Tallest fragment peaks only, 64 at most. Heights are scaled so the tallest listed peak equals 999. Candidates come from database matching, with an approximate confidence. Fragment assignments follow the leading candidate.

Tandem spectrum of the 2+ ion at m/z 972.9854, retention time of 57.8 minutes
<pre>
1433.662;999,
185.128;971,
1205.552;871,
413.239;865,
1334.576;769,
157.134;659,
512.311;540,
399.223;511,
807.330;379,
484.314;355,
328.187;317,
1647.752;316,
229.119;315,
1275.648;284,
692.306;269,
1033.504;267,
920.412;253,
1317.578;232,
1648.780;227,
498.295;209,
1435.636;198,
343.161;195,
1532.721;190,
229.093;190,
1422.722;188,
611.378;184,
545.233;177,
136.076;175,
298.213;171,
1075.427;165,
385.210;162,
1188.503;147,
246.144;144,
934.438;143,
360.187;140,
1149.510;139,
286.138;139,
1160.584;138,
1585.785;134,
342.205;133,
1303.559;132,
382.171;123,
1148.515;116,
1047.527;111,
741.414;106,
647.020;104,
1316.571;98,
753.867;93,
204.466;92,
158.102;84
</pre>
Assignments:
| m/z | ion |
|---|---|
| 1433.662 | y12 |
| 185.128 | b2 |
| 1205.552 | y10 |
| 413.239 | b4 |
| 1334.576 | y11 |
| 157.134 | a2 |
| 512.311 | b5 |
| 399.223 | GDII internal |
| 807.330 | y6 |
| 484.314 | a5 |
| 328.187 | IDV internal |
| 1647.752 | y14 |
| 229.119 | y2-NH3 |
| 1275.648 | b12 |
| 1033.504 | y8 |
| 920.412 | y7 |
| 1317.578 | y11-NH3 |
| 343.161 | y3-NH3 |
| 1532.721 | y13 |
| 229.093 | NN internal |
| 1422.722 | b13 |
| 611.378 | b6 |
| 136.076 | imm. Y |
| 298.213 | b3 |
| 385.210 | VVEG internal |
| 1188.503 | y10-NH3 |
| 246.144 | y2 |
| 360.187 | y3 |
| 1149.510 | y9 isotope |
| 286.138 | VEG internal |
| 1585.785 | b14 |
| 342.205 | IID internal |
| 1148.515 | y9 |
| 1316.571 | y11-H2O |
Call: AIIDVVEGDIIDFYNNL, carrying a sodium ion in place of a proton (+21.982 Da) at an undetermined site, 90%
Organism: Cellulophaga lytica | Precursor neutral mass: 1943.956 Da

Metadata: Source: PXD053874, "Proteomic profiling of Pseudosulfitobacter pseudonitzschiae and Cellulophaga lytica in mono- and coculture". Species in the dataset: Cellulophaga lytica and Pseudosulfitobacter pseudonitzschiae. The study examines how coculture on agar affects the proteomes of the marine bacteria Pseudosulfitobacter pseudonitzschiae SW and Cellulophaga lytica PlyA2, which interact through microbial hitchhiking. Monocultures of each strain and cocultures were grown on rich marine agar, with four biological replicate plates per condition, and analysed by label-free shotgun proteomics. Conditions of this sample: material: cells from agar colonies; medium: RMAR agar (1.2% agar). The proteins underwent trypsin digestion. Mass spectrometer Orbitrap Exploris 480, fragmentation HCD.